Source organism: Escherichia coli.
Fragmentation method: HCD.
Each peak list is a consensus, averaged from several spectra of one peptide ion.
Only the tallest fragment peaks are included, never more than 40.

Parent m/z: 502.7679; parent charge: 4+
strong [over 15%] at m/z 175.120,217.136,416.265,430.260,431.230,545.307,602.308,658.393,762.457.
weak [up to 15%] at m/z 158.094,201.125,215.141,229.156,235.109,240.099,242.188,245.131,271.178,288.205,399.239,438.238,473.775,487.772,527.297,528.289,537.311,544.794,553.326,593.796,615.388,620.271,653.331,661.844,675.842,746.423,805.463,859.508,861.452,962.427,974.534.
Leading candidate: LKKGDGFDLNDFLEQLR [0.99]
Modifications: none; Elemental formula: C90H142N24O28; Matched intensity: 70%; Protein match: Signal recognition particle protein (ffh, P0AGD7); Protein positions: 323-339; Taxon: Escherichia coli; Order not shown by the fragments: L1-K2, K3-F7
What each peak is:
y1	175.120
y2	288.205
y3	416.265
y4	545.307
y5	658.393
y6	805.463
b2	242.188
b7	746.423
b8	861.452
b8 2+	431.230
b9	974.534
b9 2+	487.772
b10 2+	544.794
b11 2+	602.308
b12 2+	675.842
y1-NH3	158.094
y2-NH3	271.178
y3-NH3	399.239
y4-H2O	527.297
b11-NH3 2+	593.796